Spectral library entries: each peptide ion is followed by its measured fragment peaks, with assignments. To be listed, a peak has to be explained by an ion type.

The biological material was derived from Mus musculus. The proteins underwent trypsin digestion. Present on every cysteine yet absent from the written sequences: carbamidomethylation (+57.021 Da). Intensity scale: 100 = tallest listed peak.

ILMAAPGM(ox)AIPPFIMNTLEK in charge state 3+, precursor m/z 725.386
102.055 19 imm E
104.053 19 imm M
120.081 64 imm F
129.102 46 y(1)-H2O
130.086 21 y(1)-NH3
147.113 34 y(1)
199.180 64 a(2)
227.175 57 b(2)
258.143 15 y(2)-H2O
316.171 13 int(LMA)
342.179 15 int(PPF)
358.213 23 b(3)
373.153 64 int(APGM(ox))
387.205 26 int(LMAA)
455.267 26 int(IPPF)
486.237 25 int(PGM(ox)AI)
500.293 21 b(5)
546.790 20 y(9)++
595.318 100 y(10)++
604.326 22 y(5)
654.364 25 b(7)
735.371 17 y(6)
801.395 26 b(8)
848.457 15 y(7)
872.443 21 b(9)
995.521 15 y(8)
1092.578 29 y(9)
1189.628 97 y(10)
Estimated confidence: very strong, 99%